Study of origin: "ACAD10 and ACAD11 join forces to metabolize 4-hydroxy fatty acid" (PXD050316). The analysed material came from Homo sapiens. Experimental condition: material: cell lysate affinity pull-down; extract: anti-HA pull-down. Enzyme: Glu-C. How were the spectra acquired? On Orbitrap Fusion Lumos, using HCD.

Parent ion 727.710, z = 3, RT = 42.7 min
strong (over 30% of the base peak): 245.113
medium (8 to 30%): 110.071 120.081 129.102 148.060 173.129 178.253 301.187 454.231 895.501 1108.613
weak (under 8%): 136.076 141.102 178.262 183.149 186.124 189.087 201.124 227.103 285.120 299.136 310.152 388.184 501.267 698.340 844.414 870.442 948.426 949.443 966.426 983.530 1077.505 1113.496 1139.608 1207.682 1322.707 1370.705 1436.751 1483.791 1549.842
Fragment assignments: y2 245.113, y1 148.060, int PGLGE 454.231, b4 388.184, b14 1483.791, b13 1370.705, b5 501.267, b3-H2O 299.136, y7 698.340, b2 189.087, y11 1139.608, y2-H2O 227.103
First choice: TSQALNDVNVATRLPGLGEPE
How sure: fairly high, 90%
Other possibilities: none found
Modified residues: none
Theoretical neutral mass: 2180.1073 Da
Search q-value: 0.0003
Species: Homo sapiens
Precursor neutral mass: 2180.108 Da
Stretches of unproven order: T1-S2, Q3-A4, N6-V10, A11-R13, P15-E19